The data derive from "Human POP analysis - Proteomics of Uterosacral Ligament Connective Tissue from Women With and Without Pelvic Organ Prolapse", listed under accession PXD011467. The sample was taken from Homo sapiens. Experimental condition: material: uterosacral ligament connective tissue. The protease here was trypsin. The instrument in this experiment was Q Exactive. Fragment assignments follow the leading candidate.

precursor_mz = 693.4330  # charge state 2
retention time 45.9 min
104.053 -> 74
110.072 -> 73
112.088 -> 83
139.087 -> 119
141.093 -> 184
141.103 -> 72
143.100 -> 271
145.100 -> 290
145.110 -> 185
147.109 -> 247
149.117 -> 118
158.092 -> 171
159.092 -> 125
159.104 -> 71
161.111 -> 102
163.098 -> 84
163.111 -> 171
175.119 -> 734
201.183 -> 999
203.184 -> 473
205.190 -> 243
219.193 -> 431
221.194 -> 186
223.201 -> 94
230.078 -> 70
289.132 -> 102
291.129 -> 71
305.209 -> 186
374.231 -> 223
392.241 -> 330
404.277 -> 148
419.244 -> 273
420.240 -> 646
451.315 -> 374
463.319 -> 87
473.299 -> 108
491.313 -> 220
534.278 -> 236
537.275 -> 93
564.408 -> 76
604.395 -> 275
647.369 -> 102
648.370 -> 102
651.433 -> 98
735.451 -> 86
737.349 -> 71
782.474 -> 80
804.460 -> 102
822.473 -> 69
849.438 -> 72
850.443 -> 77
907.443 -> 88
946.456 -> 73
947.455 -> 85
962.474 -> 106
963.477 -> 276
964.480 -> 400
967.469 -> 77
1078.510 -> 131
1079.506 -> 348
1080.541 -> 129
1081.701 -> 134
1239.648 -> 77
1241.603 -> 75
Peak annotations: y1 +K(itraq8) = 451.315; y2 +L = 564.408; y3 +S = 651.433; y4 +M = 782.474; b1 +(itraq8)-S = 392.241; b2 +V = 491.313; b3 +L = 604.395; b4 +M = 735.451; b5 +S = 822.473; b2-18 = 473.299; b5-18 = 804.460; a2 = 463.319; imm(M) = 104.053
Assignment: (itraq8)-SVLMSLK(itraq8)
ID confidence: 99%
Alternative assignments: none found
Elemental formula: C48[13C]14H112N14[15N]2O16S
Calculated mass: 1384.8573 Da
Share of listed intensity explained: 17%
Bond coverage: 6 of 6
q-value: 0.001
Precursor neutral mass: 1384.851 Da